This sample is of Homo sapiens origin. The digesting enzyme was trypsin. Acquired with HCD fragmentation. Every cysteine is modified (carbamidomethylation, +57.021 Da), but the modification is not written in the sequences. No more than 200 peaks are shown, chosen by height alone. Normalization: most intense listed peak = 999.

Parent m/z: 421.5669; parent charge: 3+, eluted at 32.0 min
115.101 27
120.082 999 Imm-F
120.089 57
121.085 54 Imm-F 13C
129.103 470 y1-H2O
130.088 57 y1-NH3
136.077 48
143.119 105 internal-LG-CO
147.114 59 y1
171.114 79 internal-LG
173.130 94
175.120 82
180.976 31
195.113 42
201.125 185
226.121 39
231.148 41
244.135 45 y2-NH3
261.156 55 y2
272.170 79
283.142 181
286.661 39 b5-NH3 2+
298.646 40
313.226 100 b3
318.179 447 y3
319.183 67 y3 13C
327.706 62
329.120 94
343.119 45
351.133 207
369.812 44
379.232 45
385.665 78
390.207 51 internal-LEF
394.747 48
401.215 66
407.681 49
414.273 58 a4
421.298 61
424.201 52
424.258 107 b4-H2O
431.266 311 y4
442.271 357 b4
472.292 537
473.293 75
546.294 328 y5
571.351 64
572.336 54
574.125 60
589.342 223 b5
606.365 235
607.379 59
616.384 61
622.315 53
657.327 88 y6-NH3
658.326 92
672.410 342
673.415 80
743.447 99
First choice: KALEFQDLGNK
Certainty: high, 99%
Molecular formula: C56H91N15O18 | Theoretical neutral mass: 1261.6667 Da | Mass error: +9.7 ppm | Matched intensity: 53% | Backbone bonds with an ion: 8 of 10 | Protein: Putative methyltransferase NSUN7 (NSUN7, Q8NE18) | Observed mass: 1261.679 Da | Order taken from the database: K1-L3